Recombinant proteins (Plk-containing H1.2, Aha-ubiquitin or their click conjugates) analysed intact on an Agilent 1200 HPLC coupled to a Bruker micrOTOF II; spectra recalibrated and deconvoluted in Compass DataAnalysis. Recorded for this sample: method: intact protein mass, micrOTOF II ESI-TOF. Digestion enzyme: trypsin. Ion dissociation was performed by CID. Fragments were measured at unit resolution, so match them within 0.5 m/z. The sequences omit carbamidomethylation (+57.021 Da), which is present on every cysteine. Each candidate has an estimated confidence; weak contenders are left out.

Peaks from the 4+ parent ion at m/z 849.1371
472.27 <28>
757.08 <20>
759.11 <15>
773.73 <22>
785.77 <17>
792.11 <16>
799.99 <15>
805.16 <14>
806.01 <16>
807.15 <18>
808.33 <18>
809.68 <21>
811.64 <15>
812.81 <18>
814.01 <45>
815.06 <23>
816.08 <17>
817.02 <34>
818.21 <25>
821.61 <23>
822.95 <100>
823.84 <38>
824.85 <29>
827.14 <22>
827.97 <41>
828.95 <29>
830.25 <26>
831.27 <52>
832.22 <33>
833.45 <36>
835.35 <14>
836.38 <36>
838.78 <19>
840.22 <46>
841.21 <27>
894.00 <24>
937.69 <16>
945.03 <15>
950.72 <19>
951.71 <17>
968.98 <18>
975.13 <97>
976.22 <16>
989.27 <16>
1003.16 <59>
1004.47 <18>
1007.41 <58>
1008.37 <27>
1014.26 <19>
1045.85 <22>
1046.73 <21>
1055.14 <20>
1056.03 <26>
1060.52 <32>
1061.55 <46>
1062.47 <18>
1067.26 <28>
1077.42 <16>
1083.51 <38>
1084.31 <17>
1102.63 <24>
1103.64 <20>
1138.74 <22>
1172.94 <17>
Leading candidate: GCMEEKPQEVQTSRN(+0.98)VESIAEQM(+15.99)ENPDLK (confidence 35%) or GCMEEKPQEVQ(+0.98)TSRNVESIAEQM(+15.99)ENPDLK (confidence 30%) or GCMEEKPQEVQTSRNVESIAEQM(+15.99)EN(+0.98)PDLK (confidence 10%) or anything else (confidence 25%)
Neutral mass: 3392.519 Da
Fragment assignments for the leading candidate: 472.27: y4; 831.27: b14²⁺; 975.13: b25³⁺; 989.27: y17²⁺; 1007.41: b26³⁺; 1083.51: b28³⁺; 1102.63: b19²⁺